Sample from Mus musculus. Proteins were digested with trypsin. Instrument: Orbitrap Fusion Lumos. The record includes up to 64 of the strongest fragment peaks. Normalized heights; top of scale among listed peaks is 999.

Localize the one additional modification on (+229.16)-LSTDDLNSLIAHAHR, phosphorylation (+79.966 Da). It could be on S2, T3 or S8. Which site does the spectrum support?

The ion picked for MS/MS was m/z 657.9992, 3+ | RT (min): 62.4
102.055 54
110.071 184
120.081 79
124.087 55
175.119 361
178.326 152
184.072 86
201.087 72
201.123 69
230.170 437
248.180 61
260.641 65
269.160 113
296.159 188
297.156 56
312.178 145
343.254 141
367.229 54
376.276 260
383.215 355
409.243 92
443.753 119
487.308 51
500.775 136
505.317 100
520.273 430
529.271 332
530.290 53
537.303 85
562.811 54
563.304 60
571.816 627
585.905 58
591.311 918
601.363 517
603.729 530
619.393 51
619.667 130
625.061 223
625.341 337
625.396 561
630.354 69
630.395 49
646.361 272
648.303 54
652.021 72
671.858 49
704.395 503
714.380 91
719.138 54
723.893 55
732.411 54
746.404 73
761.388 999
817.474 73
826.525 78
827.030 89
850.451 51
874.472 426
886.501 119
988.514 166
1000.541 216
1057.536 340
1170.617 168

Supporting ion data: b4 at 646.361, b5 at 761.388 and b6 at 874.472. Fit: S8, not T3. Placement on S8 fits b4 at 646.361, b5 at 761.388 and b6 at 874.472; placement on S2 does not. Result: site S8, (+229.16)-LSTDDLNS(+79.97)LIAHAHR.

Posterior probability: 99%
Ions assigned: y1 at 175.119, y2 at 312.178, y3 at 383.215, y4 at 520.273, y4++ at 260.641, y5 at 591.311, y5++ at 296.159, y6 at 704.395, y7 at 817.474, y7++ at 409.243, b1 at 343.254, b4 at 646.361, b5 at 761.388, b6 at 874.472, b7 at 988.514, y8-H3PO4 at 886.501, y8-H3PO4++ at 443.753, y9-H3PO4 at 1000.541, y9-H3PO4++ at 500.775, b8-H3PO4 at 1057.536, b9-H3PO4 at 1170.617, b12-H3PO4++ at 746.404, b14-H3PO4++ at 850.451, parent-H3PO4+++ at 625.341, imm(H) at 110.071, intact tag at 230.170